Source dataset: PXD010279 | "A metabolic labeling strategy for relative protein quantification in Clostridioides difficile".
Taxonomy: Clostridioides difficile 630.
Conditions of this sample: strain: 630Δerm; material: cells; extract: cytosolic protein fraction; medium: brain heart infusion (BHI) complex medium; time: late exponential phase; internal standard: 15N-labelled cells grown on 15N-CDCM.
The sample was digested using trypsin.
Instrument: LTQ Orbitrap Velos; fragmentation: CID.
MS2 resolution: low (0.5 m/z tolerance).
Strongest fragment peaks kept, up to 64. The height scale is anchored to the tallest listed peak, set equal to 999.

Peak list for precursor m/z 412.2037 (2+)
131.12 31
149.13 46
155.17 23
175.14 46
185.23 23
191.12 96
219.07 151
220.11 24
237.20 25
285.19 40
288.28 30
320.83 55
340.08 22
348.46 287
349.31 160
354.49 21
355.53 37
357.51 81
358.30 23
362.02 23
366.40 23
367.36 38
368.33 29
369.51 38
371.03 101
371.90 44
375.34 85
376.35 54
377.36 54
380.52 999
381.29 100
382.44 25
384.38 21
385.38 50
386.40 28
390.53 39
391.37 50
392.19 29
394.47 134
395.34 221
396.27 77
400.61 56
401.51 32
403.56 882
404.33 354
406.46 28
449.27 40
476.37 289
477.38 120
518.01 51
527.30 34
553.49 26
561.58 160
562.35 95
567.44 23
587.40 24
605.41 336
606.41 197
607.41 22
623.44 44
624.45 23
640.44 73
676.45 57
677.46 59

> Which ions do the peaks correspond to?
175.14 (y1+); 191.12 (a2+); 219.07 (b2+); 288.28 (y2+); 375.34 (y3+); 403.56 (precursor-H2O++); 449.27 (b4+); 476.37 (y4+); 477.38 (y4+ isotope); 587.40 (y5-H2O+); 605.41 (y5+); 676.45 (y6+)

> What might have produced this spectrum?
M(ox)AETSLR
Estimated confidence: 0.99